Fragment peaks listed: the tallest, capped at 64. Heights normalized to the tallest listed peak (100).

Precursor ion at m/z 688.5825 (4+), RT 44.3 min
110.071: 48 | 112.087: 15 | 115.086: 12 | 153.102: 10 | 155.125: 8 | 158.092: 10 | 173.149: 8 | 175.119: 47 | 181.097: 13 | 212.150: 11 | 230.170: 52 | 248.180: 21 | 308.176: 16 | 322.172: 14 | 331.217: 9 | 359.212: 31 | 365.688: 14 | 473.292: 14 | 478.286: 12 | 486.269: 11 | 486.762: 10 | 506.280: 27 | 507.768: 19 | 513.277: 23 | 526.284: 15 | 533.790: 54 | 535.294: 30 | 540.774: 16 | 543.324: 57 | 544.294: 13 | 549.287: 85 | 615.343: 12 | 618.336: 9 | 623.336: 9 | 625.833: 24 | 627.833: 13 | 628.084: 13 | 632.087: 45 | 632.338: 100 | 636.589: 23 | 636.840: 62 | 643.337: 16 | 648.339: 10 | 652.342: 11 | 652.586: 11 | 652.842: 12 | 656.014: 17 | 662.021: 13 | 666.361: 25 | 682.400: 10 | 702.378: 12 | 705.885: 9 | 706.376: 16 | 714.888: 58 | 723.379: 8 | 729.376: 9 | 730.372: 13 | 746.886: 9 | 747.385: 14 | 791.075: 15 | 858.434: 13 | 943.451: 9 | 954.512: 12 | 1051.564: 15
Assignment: (+229.16)-EFHSAGRT(+79.97)PPM(+15.99)M(+15.99)PGSQRPLSAR (confidence 90%)
Modified residues: a TMT 6/10/11-plex tag on the N-terminus, phosphorylation on T8, oxidation on M11 and oxidation on M12 | Share of listed intensity explained: 41% | Bonds covered: 9 of 21 | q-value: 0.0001 | From protein: Erbin (ERBIN, Q96RT1) | Precursor neutral mass: 2750.301 Da | Stretches of unproven order: A5-G6, T8-P13, G14-R17, P18-A21
Assigned peaks: {"110.07": "imm. H", "112.09": "imm. R-NH3", "158.09": "y1-NH3", "175.12": "y1", "230.17": "tag ion", "322.17": "b3²⁺", "331.22": "a1", "359.21": "b1", "365.69": "b4²⁺", "478.29": "a2", "486.27": "y9²⁺", "506.28": "b2", "507.77": "b7²⁺", "526.28": "y10-NH3²⁺", "543.32": "y5", "549.29": "b8-H3PO4²⁺", "615.34": "a3", "643.34": "b3", "682.40": "y6-NH3", "702.38": "a4", "730.37": "b4", "858.43": "b6", "954.51": "y9-NH3", "1051.56": "y10-NH3"}

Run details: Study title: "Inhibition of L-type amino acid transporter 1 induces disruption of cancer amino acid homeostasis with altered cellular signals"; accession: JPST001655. The biological material was derived from Homo sapiens. Sample conditions: material: biliary tract cancer cells; strain: KKU-100; time: 15 min; extract: Fe(III)-IMAC phosphopeptide enrichment. The digestion used trypsin. Spectra from Q Exactive.